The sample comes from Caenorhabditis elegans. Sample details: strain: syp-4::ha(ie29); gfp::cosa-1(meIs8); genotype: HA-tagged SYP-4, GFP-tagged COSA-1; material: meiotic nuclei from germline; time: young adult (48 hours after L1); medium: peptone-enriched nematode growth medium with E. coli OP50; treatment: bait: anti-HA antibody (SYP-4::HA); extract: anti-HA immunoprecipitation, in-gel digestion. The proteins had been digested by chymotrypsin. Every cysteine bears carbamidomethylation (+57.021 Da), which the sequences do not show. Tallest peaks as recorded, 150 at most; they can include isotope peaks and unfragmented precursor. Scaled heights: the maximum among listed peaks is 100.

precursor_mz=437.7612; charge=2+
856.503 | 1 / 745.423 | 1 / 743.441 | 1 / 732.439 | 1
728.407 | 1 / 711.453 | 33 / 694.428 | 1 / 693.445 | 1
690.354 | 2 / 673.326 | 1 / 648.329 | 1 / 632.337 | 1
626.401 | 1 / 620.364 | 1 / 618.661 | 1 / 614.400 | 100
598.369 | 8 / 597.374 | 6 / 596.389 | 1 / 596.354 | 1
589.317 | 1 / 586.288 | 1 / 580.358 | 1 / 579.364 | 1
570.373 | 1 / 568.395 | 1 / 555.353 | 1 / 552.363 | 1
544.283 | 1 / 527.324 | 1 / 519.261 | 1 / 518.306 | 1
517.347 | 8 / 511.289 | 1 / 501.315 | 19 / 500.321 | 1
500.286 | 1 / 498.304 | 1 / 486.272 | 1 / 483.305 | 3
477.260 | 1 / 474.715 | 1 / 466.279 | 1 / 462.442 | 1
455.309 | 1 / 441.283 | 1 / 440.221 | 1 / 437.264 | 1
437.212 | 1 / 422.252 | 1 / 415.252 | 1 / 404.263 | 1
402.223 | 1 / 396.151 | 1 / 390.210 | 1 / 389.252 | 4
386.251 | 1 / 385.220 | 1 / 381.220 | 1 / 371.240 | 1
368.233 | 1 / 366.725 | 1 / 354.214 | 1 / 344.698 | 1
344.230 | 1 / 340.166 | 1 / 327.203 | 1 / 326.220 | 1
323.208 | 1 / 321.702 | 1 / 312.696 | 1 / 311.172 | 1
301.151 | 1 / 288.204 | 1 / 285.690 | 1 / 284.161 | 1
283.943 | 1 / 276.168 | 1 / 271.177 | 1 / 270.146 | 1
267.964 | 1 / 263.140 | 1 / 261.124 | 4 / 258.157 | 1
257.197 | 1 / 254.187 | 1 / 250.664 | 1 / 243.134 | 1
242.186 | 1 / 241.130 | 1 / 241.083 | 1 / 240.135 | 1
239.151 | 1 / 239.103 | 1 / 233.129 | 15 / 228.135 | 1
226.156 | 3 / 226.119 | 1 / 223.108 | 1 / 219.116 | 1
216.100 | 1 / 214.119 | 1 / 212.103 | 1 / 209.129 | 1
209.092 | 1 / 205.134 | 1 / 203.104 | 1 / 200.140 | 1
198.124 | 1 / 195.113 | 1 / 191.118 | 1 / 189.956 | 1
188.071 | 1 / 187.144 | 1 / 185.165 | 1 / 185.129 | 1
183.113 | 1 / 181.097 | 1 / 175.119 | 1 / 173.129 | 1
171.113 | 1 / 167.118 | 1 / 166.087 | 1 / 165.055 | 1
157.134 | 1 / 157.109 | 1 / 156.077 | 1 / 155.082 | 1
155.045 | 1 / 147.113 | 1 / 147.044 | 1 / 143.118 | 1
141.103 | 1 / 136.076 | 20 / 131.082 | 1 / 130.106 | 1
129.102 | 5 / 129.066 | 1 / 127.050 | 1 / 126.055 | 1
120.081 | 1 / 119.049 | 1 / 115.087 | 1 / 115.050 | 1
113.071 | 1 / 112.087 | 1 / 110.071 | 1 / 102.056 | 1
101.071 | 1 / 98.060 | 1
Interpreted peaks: 614.400 y5; 711.453 y6; 136.076 imm(Y); 233.129 a2; 517.347 y4; 597.374 y5-NH3; 389.252 y3; 261.124 b2; 226.156 internal-PK; 483.305 internal-PKTR; 596.389 y5-H2O; 500.321 y4-NH3; 694.428 y6-NH3; 327.203 internal-PKT; 195.113 internal-PP; 288.204 y2; 271.177 y2-NH3; 340.166 b3-H2O; 323.208 internal-PPK; 250.664 y4-NH3(2+); 112.087 imm(R-NH3); 258.157 internal-TR; 693.445 y6-H2O; 167.118 internal-PP-CO; 386.251 internal-KTR; 580.358 internal-PPKTR; 371.240 y3-H2O; 486.272 b4
Proposed sequence: YPPKTRL
Chance of being right: 99%
Protein match: ATP synthase F(0) complex subunit B1, mitochondrial (asb-1, Q20053); Precursor neutral mass: 873.508 Da